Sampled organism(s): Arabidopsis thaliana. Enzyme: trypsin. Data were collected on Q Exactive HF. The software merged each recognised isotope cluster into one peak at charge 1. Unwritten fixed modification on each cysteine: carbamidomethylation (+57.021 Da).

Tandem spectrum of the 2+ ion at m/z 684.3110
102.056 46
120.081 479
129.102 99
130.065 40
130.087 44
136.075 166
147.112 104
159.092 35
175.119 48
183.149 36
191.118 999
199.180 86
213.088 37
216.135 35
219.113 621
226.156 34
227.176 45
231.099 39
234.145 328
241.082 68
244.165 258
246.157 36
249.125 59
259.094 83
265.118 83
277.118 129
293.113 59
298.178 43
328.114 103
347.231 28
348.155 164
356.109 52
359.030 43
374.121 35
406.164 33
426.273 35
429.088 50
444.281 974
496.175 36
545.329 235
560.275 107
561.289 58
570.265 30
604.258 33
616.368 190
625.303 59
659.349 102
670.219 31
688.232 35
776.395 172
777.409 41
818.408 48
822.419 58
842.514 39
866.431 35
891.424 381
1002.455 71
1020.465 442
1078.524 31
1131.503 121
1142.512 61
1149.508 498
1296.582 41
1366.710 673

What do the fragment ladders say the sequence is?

The uncharged mass of the precursor at m/z 684.3110 (2+) is 1366.607 Da.

Reading from the C-terminal end, the y series starts at water plus a proton (19.018):
y1 147.112: +128.094 = K
y2 234.145: +87.033 = S
y3 347.231: +113.086 = L/I
y4 444.281: +97.050 = P
y5 545.329: +101.048 = T
y6 616.368: +71.039 = A
y7 776.395: +160.027 = C(+57.02)
y8 891.424: +115.029 = D
y9 1020.465: +129.041 = E
y10 1149.508: +129.043 = E
y11 1296.582: +147.074 = F
Delta mass, final y ion to intact peptide (MH+): 71.03 = A

Reading the b ions from the N-terminus, with a proton (1.007) as the start:
b2 219.113: +218.106 = a gap (could be A + F, in either order)
b3 348.155: +129.042 = E

AFEEDCATPISK matches; calculated mass 1366.607 Da. Note that the steps do not separate L from I.

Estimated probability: 99%
What each peak is: 102.056 imm. E, 120.081 imm. F, 129.102 y1-H2O, 130.087 y1-NH3, 147.112 y1, 191.118 a2, 216.135 y2-H2O, 219.113 b2, 231.099 internal EE-CO, 234.145 y2, 241.082 internal EE-H2O, 249.125 internal FE-CO, 259.094 internal EE, 277.118 internal FE, 298.178 internal PIS, 347.231 y3, 348.155 b3, 356.109 internal EED-H2O, 374.121 internal EED, 406.164 internal FEE, 426.273 y4-H2O, 444.281 y4, 545.329 y5, 616.368 y6, 776.395 y7, 891.424 y8, 1002.455 y9-H2O, 1020.465 y9, 1131.503 y10-H2O, 1149.508 y10, 1296.582 y11